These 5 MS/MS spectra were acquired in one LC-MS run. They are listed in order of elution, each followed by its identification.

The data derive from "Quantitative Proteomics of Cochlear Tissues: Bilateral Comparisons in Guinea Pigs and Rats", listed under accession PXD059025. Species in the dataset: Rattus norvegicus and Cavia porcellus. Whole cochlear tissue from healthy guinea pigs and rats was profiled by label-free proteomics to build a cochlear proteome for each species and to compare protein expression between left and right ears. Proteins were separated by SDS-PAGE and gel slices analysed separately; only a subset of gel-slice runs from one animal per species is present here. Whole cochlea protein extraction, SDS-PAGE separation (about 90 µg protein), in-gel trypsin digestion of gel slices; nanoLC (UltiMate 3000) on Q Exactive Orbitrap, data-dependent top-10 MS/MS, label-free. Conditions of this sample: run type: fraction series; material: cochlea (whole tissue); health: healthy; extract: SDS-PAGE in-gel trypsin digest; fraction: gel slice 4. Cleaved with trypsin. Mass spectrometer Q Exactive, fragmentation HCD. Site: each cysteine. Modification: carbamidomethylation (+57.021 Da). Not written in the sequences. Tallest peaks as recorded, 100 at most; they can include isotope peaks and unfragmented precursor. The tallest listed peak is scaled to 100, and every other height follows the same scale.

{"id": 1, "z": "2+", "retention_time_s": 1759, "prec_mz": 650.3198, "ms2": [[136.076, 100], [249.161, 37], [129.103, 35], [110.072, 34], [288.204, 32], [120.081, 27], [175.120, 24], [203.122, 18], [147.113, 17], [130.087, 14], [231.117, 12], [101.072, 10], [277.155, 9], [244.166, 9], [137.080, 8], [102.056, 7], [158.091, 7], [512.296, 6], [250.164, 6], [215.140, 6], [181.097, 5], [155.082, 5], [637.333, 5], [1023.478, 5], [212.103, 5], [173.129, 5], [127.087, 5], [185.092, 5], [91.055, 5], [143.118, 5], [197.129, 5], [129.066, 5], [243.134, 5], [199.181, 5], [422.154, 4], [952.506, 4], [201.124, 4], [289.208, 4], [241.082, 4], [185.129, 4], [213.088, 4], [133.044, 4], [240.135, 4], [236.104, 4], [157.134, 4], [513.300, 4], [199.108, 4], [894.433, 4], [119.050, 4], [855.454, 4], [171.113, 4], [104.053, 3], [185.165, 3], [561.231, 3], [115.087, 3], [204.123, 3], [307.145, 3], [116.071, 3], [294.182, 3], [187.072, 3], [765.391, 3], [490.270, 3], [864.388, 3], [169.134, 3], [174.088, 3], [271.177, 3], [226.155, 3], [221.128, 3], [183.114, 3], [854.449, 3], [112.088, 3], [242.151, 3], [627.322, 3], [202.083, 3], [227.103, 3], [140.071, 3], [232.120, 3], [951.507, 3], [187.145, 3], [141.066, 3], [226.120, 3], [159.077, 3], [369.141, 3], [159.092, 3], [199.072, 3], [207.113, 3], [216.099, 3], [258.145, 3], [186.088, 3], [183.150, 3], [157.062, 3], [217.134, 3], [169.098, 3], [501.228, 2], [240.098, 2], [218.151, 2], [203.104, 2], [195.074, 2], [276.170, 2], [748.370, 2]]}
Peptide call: YLEEQFSDLR
Estimated probability: 99%
Ions assigned:
136.076 → Y immonium
249.161 → a2
288.204 → y2
120.081 → F immonium
175.120 → y1
101.072 → Q immonium
277.155 → b2
137.080 → Y immonium M+1
102.056 → E immonium
158.091 → y1-17
250.164 → a2 M+1
637.333 → y5
1023.478 → y8
289.208 → y2 M+1
894.433 → y7
765.391 → y6
271.177 → y2-17
112.088 → R-17 immonium
748.370 → y6-17

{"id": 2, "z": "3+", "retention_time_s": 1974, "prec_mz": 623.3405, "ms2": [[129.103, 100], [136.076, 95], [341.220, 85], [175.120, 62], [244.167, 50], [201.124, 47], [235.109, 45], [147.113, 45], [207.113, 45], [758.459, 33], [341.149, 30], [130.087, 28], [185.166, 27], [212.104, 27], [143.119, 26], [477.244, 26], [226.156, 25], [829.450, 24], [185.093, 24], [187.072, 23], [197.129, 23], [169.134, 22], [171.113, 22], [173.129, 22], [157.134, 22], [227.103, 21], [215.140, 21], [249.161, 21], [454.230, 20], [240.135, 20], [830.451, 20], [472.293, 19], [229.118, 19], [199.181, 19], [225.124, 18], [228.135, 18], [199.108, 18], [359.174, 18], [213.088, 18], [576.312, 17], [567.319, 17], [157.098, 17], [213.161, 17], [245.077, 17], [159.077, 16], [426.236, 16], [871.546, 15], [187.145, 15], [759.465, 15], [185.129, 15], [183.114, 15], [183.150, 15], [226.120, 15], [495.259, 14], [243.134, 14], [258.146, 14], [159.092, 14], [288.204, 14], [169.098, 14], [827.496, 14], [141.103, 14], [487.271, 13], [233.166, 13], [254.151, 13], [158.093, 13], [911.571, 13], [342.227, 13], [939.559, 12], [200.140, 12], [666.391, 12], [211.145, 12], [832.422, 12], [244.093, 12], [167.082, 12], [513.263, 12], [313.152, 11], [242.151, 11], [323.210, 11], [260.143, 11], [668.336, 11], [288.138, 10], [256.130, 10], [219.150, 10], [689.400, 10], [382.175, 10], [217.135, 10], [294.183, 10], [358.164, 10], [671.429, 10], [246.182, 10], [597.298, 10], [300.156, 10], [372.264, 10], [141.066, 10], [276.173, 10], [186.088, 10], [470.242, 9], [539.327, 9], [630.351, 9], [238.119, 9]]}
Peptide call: SPAGSIVSDLNPNFKPPK
Estimated probability: 90%
Ions assigned:
129.103 → y1-18
341.220 → y3
244.167 → y2
147.113 → y1
130.087 → y1-17
226.156 → y2-18
185.093 → b2
171.113 → y3^2+
228.135 → a3
576.312 → y10-18^2+
157.098 → a2
495.259 → b6-18
342.227 → y3 M+1
167.082 → b2-18
313.152 → b4
323.210 → y3-18
256.130 → b3
382.175 → b5-18
238.119 → b3-18

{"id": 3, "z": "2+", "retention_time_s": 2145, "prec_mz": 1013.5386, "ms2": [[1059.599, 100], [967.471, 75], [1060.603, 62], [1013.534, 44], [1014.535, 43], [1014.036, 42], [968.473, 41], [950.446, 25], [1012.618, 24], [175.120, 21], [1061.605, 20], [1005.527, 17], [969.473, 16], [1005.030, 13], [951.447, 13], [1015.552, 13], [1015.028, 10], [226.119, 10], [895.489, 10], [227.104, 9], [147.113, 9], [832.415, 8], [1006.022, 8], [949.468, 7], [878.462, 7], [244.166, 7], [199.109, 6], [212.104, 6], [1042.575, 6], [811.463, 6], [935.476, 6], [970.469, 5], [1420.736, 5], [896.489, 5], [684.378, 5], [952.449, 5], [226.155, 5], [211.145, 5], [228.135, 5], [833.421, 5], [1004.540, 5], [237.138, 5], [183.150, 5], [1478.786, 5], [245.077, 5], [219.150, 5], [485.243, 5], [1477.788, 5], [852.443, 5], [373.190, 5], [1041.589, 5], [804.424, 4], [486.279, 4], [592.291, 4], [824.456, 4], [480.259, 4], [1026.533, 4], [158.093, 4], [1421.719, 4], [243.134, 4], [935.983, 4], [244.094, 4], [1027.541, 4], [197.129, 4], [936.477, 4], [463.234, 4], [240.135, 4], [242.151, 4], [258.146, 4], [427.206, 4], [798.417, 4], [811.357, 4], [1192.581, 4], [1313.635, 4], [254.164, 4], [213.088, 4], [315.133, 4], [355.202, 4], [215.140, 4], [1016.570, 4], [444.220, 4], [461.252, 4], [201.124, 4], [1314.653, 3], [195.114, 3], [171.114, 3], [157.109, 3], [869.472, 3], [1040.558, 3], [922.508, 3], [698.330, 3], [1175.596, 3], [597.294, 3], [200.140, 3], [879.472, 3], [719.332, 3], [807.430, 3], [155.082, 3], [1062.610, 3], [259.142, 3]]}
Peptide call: RPPEICVDPQFIIGGATR
Estimated probability: 99%
Ions assigned:
1059.599 → y10
967.471 → b8
1060.603 → y10 M+1
1013.534 → prec^2+
1014.535 → prec^2+ M+2
1014.036 → prec^2+ M+1
968.473 → b8 M+1
950.446 → b8-17
175.120 → y1
1061.605 → y10 M+2
1005.527 → prec-17^2+ M+1
969.473 → b8 M+2
1005.030 → prec-17^2+
951.447 → b8-17 M+1
1015.028 → prec^2+ M+3
226.119 → internal PQ
227.104 → internal PE
1006.022 → prec-17^2+ M+2
949.468 → b8-18
199.109 → internal PE-28
1042.575 → y10-17
935.476 → y17^2+
970.469 → b8 M+3
952.449 → b8-17 M+2
228.135 → internal IGG
237.138 → b2-17
852.443 → b7
373.190 → internal ICV
1041.589 → y10-18
480.259 → b4
158.093 → y1-17
243.134 → internal EI
935.983 → y17^2+ M+1
936.477 → y17^2+ M+2
463.234 → b4-17
1192.581 → b10
254.164 → b2
213.088 → internal DP
215.140 → internal EI-28
444.220 → y5-17
461.252 → y5
195.114 → internal PP
171.114 → internal IG
157.109 → y1-18
1062.610 → y10 M+3
259.142 → y2-17

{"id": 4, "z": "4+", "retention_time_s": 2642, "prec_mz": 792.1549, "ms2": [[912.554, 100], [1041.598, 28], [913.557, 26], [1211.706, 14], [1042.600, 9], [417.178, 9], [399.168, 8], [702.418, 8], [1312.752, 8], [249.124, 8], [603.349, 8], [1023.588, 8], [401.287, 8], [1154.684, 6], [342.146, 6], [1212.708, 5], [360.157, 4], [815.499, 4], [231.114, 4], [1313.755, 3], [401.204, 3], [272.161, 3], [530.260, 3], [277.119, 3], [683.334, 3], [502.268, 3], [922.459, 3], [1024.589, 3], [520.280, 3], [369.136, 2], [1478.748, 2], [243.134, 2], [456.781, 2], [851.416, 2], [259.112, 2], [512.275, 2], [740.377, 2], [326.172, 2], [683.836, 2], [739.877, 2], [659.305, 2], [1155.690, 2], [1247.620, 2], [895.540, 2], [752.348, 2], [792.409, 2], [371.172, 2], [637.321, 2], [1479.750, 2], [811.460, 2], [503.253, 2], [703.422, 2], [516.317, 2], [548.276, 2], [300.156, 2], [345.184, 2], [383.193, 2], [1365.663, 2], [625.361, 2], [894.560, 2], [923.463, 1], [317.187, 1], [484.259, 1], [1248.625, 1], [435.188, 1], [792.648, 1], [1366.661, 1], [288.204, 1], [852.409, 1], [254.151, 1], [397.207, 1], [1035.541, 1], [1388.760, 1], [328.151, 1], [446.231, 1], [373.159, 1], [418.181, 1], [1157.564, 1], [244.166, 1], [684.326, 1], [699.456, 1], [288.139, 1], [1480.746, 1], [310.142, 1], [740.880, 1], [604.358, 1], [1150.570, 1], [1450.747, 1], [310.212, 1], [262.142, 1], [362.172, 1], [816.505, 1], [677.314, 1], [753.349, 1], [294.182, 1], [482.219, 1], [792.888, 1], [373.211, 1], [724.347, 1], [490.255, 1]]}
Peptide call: AHCILEIQRDELPTELPDLAVDFVEDK
Estimated probability: 90%
Ions assigned:
683.334 → b11^2+
922.459 → y8
369.136 → b3
1478.748 → b12
851.416 → y7
740.377 → b12^2+ M+1
683.836 → b11^2+ M+1
739.877 → b12^2+
1247.620 → y11
752.348 → y6
637.321 → y5
1479.750 → b12 M+1
1365.663 → b11
923.463 → y8 M+1
1248.625 → y11 M+1
1366.661 → b11 M+1
1035.541 → y9
1480.746 → b12 M+2
740.880 → b12^2+ M+2
1150.570 → y10
1450.747 → a12
262.142 → y2
753.349 → y6 M+1
482.219 → b4
724.347 → b6
490.255 → y4

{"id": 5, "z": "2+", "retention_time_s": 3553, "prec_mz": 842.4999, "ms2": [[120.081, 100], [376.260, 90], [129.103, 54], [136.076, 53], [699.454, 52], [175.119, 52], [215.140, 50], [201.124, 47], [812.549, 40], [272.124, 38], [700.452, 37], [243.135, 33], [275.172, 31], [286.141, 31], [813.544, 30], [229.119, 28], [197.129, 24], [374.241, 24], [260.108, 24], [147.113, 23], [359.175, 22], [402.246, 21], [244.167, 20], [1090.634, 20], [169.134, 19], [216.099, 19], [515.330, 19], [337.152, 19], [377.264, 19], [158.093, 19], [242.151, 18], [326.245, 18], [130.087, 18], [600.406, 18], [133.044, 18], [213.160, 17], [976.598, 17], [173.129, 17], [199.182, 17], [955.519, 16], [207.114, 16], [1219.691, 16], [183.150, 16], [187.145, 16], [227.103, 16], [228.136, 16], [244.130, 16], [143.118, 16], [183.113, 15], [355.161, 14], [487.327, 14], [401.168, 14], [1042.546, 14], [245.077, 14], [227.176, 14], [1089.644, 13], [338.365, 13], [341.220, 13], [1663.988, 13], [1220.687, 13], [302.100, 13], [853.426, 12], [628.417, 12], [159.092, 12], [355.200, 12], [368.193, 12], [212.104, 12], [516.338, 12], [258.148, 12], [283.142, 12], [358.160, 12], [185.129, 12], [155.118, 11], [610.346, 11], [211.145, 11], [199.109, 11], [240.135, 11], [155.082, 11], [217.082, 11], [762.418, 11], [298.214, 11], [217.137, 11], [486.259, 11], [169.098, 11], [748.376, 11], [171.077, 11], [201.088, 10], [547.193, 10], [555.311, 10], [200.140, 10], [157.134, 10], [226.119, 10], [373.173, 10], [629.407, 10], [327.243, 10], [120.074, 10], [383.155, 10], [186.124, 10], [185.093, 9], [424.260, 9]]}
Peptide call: IEDGVMQVLVLLVAGK
Estimated probability: 90%
Ions assigned:
129.103 → y1-18
215.140 → a2
243.135 → b2
275.172 → y3
374.241 → y4
147.113 → y1
130.087 → y1-17
600.406 → y6
487.327 → y5
258.148 → y3-17
358.160 → b3
186.124 → y2-18